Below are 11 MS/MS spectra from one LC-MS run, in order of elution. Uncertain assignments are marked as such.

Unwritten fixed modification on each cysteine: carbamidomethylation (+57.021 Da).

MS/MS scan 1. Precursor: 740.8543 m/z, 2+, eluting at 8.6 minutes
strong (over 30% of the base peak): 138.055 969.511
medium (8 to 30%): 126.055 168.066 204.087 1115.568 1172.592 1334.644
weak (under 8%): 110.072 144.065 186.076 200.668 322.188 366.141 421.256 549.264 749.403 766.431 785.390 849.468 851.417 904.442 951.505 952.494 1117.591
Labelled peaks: y8 = 904.442, y7-H2O = 785.390, imm(H) = 110.072
Candidate: M[+15.9949]SQTITESTTTHK
Conf.: 0.60
Other contenders: another sequence or form 0.40

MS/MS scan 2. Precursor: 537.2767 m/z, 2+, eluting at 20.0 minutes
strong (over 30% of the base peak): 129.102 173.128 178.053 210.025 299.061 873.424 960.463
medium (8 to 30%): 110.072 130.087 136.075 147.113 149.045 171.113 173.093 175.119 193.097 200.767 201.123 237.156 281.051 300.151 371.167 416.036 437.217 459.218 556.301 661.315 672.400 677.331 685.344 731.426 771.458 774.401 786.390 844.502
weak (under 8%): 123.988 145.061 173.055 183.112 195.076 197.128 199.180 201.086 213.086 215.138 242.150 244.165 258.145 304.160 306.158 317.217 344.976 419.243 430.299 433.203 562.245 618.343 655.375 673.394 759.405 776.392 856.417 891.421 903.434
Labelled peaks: y1 +R = 175.119, y2 +E = 304.160, y3 +E = 433.203, y4 +E = 562.245, y5 +V = 661.315, y6 +L = 774.401, y7 +E = 903.434, y8 +G = 960.463, b2 +IG = 171.113, b3 +E = 300.151
Candidate: IGELVEEER
Conf.: 0.99
Mods: none; Theoretical neutral mass: 1072.5401 Da; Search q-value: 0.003; Species: Apis mellifera; Residues whose order the peaks leave open: none
Looks chimeric with: SLSTEHLMR, charge 2, m/z 537.27; its peaks: b2 = 201.123, y2 = 306.158, y3 = 419.243, y4 = 556.301, y5 = 685.344, y6 = 786.390, y7 = 873.424

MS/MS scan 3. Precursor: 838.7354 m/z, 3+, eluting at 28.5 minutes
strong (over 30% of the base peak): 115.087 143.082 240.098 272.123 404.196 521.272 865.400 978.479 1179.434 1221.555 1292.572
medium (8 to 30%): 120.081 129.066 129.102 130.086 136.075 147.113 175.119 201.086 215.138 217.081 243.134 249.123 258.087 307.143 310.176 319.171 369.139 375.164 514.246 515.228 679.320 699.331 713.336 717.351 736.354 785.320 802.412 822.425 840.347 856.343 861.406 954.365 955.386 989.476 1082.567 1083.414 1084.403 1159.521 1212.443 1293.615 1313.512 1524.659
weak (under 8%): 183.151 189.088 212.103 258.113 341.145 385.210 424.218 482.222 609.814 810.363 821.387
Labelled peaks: y1 +K = 147.113, y2 +C = 307.143, y3 +P = 404.196, y7 = 861.406, y8 +Q = 989.476, b2 +AA = 143.082, b3 +E = 272.123, y1-H2O = 129.102, y1-NH3 = 130.086, y4-H2O = 514.246, y4-NH3 = 515.228, y4-NH3 2+ = 258.113, a2 = 115.087
Candidate: AAEQLNANDKDGINAQDTIQPCK
Conf.: 0.90
Mods: only the fixed ones; Theoretical neutral mass: 2513.1816 Da; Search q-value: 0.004; Species: Apis mellifera; Residues whose order the peaks leave open: Q4-A15, D17-Q20
Looks chimeric with: AAEIANEIESQPNYK, charge 2, m/z 838.91; its peaks: y2 = 310.176, b4 = 385.210, y3 = 424.218, y4 = 521.272, b7 = 699.331, y7 = 865.400

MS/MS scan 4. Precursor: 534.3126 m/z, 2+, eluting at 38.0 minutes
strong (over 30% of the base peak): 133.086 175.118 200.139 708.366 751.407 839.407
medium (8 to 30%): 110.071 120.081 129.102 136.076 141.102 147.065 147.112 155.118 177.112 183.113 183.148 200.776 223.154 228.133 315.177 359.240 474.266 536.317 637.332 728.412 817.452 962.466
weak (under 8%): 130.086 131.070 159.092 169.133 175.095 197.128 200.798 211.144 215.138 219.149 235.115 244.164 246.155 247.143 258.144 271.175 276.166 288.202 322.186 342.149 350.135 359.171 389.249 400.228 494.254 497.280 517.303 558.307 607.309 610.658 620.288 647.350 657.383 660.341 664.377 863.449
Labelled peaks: none
Candidate: unknown
Seems to contain ions of: NLMAYDLAR, charge 2, m/z 533.77; its peaks: y1 = 175.118, b2 = 228.133, y2 = 246.155, y3 = 359.240, y4 = 474.266, y5 = 637.332, y6 = 708.366, y7 = 839.407

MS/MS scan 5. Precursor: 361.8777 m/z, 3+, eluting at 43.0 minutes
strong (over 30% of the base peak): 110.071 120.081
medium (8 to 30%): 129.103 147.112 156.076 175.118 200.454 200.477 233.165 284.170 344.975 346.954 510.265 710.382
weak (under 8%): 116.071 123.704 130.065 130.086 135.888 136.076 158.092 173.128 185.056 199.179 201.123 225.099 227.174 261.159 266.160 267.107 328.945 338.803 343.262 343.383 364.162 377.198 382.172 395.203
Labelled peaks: y1 +K = 147.112, y2 +H = 284.170, y4 +PE = 510.265, y6 +SL = 710.382, b2 +FL = 261.159, y1-H2O = 129.103, y1-NH3 = 130.086, y2-H2O = 266.160, y3-H2O = 395.203, a2 = 233.165, int. LS-CO = 173.128, int. LL-CO = 199.179, int. LS = 201.123, int. LL = 227.174, int. EH = 267.107, int. PEH = 364.162, imm(H) = 110.071, imm(F) = 120.081
Candidate: FLLSLPEHK
Conf.: 0.85
Other contenders: another sequence or form 0.15
Mods: none; Theoretical neutral mass: 1082.6124 Da; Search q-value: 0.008; Species: Apis mellifera; Residues whose order the peaks leave open: F1-L2, S4-L5, P6-E7

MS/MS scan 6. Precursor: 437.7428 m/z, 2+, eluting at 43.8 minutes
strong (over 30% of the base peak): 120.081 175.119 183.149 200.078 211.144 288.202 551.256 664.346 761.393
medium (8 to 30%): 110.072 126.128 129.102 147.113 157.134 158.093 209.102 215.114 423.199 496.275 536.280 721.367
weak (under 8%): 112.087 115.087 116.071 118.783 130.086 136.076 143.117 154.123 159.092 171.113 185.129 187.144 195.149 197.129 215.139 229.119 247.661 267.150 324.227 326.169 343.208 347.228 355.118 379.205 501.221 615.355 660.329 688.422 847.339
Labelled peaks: none
Candidate: no peptide assigned

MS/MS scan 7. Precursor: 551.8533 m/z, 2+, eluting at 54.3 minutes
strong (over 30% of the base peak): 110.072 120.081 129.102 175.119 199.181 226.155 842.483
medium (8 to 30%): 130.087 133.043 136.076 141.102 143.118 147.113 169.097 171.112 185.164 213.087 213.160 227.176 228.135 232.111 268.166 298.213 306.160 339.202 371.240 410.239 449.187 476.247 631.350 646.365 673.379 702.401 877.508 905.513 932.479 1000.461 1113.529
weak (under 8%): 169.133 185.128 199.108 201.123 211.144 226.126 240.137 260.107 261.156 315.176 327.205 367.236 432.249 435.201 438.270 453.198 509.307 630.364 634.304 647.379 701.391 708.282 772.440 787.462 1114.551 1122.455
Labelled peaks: none
Candidate: not identified

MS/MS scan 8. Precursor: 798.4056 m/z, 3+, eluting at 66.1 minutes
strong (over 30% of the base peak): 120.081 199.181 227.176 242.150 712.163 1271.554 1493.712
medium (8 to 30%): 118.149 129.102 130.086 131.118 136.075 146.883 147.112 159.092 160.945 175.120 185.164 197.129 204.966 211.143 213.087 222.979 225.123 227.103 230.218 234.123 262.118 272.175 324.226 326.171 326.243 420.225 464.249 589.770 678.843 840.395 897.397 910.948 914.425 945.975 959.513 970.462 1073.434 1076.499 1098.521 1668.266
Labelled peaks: none
Candidate: unassigned

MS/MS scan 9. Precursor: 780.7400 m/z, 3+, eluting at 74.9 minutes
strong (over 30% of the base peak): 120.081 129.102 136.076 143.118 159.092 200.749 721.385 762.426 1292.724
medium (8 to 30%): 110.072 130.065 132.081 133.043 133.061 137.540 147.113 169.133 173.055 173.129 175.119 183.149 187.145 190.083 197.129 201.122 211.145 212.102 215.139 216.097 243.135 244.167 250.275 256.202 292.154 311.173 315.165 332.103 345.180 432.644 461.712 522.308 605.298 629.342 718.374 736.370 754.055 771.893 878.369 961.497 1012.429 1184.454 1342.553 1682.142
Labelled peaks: none
Candidate: no peptide assigned

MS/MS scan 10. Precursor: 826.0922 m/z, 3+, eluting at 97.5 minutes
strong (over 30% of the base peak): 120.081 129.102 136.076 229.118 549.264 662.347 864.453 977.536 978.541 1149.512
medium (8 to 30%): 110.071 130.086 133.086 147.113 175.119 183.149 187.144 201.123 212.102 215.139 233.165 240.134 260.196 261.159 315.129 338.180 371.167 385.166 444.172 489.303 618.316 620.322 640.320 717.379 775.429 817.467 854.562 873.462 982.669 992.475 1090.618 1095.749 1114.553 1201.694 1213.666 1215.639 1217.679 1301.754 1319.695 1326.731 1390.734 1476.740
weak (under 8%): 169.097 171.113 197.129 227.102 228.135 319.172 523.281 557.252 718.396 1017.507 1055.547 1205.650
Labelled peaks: y1 +K = 147.113, y2 +L = 260.196, y4 +TQ = 489.303, y11 = 1213.666, y17 2+ = 1017.507, b2 +ID = 229.118, y1-H2O = 129.102, y1-NH3 = 130.086, a2 = 201.123, imm(H) = 110.071, imm(Y) = 136.076
Candidate: IDLTYDYEHLGQSPEIITQLK
Conf.: 0.85
Other contenders: another sequence or form 0.15
Mods: none; Theoretical neutral mass: 2475.2533 Da; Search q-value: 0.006; Species: Apis mellifera; Residues whose order the peaks leave open: I1-D2, L3-T4, Y5-L10, G11-I17, T18-Q19

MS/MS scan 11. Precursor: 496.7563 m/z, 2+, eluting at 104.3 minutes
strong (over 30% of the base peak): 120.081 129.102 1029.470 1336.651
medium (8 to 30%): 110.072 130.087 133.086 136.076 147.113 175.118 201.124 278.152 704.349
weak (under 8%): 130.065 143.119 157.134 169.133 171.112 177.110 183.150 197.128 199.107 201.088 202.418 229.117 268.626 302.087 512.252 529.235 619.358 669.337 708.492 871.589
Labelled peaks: none
Candidate: unidentified

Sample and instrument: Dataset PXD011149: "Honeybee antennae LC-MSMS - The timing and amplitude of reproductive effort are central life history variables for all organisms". This one is from Apis mellifera. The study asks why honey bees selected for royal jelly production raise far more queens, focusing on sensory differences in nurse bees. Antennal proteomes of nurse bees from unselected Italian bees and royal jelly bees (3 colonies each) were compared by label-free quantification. Protease used: trypsin. Measurements were performed with Q Exactive as the instrument.